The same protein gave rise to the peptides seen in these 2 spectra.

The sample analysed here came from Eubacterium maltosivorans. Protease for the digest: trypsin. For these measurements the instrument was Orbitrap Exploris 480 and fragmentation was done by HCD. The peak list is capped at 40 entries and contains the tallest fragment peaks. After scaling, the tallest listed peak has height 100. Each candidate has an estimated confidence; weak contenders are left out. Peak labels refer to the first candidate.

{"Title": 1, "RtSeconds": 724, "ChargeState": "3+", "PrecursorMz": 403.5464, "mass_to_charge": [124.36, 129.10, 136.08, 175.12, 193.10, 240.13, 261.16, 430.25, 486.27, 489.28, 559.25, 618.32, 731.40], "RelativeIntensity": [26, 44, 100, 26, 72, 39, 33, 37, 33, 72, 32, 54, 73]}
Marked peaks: y1 +R = 175.12 | y4 +SNI = 489.28 | y5 +E = 618.32 | y6 +L = 731.40 | y7^2 +K = 430.25 | a2 = 193.10 | immonium Y = 136.08
Proposed peptides:
1. GYEKLESNIR | 99%

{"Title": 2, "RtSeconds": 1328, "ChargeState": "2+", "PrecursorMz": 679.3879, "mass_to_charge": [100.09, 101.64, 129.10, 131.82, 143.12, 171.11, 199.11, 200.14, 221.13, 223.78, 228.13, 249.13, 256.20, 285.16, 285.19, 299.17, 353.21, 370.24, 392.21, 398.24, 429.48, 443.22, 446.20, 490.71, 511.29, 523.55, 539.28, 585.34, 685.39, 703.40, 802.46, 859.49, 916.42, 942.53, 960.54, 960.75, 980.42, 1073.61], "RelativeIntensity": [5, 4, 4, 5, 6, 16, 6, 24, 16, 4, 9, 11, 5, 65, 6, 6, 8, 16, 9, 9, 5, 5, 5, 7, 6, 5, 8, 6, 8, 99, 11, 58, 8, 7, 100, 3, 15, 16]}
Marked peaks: y4 = 392.21 | y7 +PTL = 703.40 | y8 +V = 802.46 | y9 +G = 859.49 | y10 +T = 960.54 | y11 +I = 1073.61 | b2 +VA = 171.11 | b3 +N = 285.16 | b4 +I = 398.24 | y1-H2O = 129.10 | y7-H2O = 685.39 | y10-H2O = 942.53 | y12-H2O^2 = 585.34 | b6-NH3 = 539.28 | a2 = 143.12 | a4 = 370.24 | internal-PT = 199.11 | internal-NI-CO = 200.14 | internal-NI = 228.13
Proposed peptides:
1. VANITGVPTLSGTK | 99%

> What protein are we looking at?
UDP-N-acetylglucosamine 1-carboxyvinyltransferase (murA, A0A4P9CA44).

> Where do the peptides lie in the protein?
VANITGVPTLSGTK (352-365), GYEKLESNIR (399-408).

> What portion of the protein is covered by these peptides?
24 of 425 residues covered (6%).